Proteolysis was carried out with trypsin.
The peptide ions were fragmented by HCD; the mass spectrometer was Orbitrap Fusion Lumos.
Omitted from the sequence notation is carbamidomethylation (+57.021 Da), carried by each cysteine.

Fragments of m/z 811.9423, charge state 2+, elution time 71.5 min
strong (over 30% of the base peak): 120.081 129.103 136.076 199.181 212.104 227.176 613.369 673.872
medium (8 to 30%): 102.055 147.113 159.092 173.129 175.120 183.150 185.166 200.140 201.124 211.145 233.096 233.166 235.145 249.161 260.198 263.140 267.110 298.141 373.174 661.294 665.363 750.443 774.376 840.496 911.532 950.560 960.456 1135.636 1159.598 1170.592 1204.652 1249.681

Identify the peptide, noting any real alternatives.
#1 LYPNGGASIFTIELK (99%)

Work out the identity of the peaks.
  147.113 y1 +K
  260.198 y2 +L
  750.443 y6
  950.560 y8 +SI
  1135.636 y11 +GGA
  1249.681 y12 +N
  673.872 y13^2 +P
  129.103 y1-18
  665.363 y13-17^2
  249.161 a2
  102.055 imm E
  120.081 imm F
  136.076 imm Y

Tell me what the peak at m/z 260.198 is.
m/z: 260.198 | Ion: y2 | Description: the last 2 residues (LK), charge 1+